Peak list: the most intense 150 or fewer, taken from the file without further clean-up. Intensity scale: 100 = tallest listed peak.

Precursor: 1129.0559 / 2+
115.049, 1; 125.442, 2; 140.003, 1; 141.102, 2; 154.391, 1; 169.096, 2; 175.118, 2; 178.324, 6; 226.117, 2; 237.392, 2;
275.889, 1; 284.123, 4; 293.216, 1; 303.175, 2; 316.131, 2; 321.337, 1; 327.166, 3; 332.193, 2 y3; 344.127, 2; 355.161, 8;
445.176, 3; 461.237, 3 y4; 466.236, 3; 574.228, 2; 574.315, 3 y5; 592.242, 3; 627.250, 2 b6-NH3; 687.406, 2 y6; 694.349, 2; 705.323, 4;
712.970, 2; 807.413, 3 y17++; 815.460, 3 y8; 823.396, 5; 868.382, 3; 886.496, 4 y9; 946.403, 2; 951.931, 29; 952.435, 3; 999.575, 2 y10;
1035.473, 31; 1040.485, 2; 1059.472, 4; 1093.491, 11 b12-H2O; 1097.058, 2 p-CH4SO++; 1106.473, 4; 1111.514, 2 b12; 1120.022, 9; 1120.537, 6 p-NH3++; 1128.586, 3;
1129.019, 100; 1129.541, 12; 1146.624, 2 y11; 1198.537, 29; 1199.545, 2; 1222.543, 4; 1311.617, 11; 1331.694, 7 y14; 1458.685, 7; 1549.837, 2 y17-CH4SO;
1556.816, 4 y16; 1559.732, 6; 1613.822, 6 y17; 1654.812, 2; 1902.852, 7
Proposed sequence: LNNNGMGPQGGAM(+15.99)IAGALLENAK (0.99)
Calculated monoisotopic mass: 2256.0991 Da
Precursor error: -0.8 ppm
Measured neutral mass: 2256.097 Da
Residues whose order the peaks leave open: L1-M6, P8-Q9, G10-A12, G16-A17, N21-K23

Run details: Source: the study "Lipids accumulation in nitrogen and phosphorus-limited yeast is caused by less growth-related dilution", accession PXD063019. Organisms in this study: Yarrowia lipolytica and Rhodotorula toruloides. Enzymatic digestion was performed using trypsin. Fragmented using HCD.